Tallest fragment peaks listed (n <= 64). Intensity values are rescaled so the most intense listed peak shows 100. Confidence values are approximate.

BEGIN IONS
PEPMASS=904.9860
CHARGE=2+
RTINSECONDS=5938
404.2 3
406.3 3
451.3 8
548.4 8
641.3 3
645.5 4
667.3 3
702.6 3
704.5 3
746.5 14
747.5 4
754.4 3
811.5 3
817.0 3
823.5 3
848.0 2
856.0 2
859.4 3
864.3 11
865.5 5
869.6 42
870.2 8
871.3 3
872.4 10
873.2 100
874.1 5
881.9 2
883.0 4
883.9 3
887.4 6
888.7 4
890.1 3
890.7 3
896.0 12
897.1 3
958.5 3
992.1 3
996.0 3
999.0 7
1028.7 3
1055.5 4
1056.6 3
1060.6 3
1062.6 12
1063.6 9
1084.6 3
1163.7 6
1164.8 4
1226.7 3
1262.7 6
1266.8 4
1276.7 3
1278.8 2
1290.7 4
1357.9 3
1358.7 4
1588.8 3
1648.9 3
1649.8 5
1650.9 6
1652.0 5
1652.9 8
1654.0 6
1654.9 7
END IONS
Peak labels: 451.3 (y1) | 667.3 (y3) | 754.4 (y4) | 811.5 (y5) | 958.5 (y6) | 1290.7 (y9) | 702.6 (y10 2+) | 406.3 (b1) | 704.5 (b4) | 1055.5 (b7) | 1358.7 (b10) | 823.5 (a5) | 896.0 (precursor-H2O 2+) | 1056.6 (b7 isotope)
Sequences that fit: {"(tmtpro)-TIANM(ox)FGSSEK(tmtpro)": "90%"}
Formula: C66[13C]14H131N15[15N]4O25S; Calculated monoisotopic mass: 1807.9635 Da; Precursor mass error: -3.4 ppm; Bond coverage: 8 of 10; Observed mass: 1807.957 Da

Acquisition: Species sampled: Homo sapiens. Experimental condition: strain: HEK293A; material: cells; extract: streptavidin pulldown of biotinylated proteins; multiplexed conditions: Galphaq(Q209L)-TurboID, Galphaq(wild type)-TurboID, TurboID-CaaX control. Proteolysis: trypsin. Acquisition details: instrument Orbitrap Fusion, fragmentation CID. Fragment tolerance: 0.5 m/z.